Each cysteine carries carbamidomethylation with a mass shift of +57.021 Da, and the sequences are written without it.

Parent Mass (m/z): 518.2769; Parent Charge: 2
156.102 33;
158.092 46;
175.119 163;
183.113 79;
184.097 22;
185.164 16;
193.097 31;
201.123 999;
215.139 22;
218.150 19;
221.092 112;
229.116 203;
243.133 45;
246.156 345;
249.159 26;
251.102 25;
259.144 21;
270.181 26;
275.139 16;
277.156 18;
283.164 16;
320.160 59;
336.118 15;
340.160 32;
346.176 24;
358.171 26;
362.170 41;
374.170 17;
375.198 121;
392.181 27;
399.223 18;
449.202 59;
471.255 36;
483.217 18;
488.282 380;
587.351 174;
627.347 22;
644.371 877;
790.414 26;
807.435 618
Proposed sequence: DLYGVLEAR
Certainty: near certain, 99%
Modified residues: none
Molecular formula: C46H74N12O15
Precursor error: -0.4 ppm
Intensity explained: 92%
Backbone bonds with an ion: 7 of 8
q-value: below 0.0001
Observed mass: 1034.539 Da
Matched peaks:
156.102 33 (unknown);
158.092 46 (y1-NH3);
175.119 163 (y1);
183.113 79 (unknown);
184.097 22 (unknown);
185.164 16 (unknown);
193.097 31 (int(YG-CO));
201.123 999 (a2);
215.139 22 (int(LE-CO));
218.150 19 (unknown);
221.092 112 (int(YG));
229.116 203 (b2);
243.133 45 (int(LE));
246.156 345 (y2);
249.159 26 (int(LY-CO));
251.102 25 (unknown);
259.144 21 (unknown);
270.181 26 (int(GVL));
275.139 16 (unknown);
277.156 18 (int(LY));
283.164 16 (unknown);
320.160 59 (int(YGV));
336.118 15 (unknown);
340.160 32 (unknown);
346.176 24 (unknown);
358.171 26 (y3-NH3);
362.170 41 (unknown);
374.170 17 (b3-H2O);
375.198 121 (y3);
392.181 27 (b3);
399.223 18 (int(GVLE));
449.202 59 (b4);
471.255 36 (y4-NH3);
483.217 18 (unknown);
488.282 380 (y4);
587.351 174 (y5);
627.347 22 (y6-NH3);
644.371 877 (y6);
790.414 26 (unknown);
807.435 618 (y7)

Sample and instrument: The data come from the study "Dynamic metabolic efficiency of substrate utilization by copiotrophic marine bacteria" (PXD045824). Organisms in this study: Alteromonas macleodii and Ruegeria pomeroyi DSS-3. Experimental condition: strain: DSS-3; material: cells; medium: acetate. Proteolysis: trypsin. Which instrument? Orbitrap Fusion.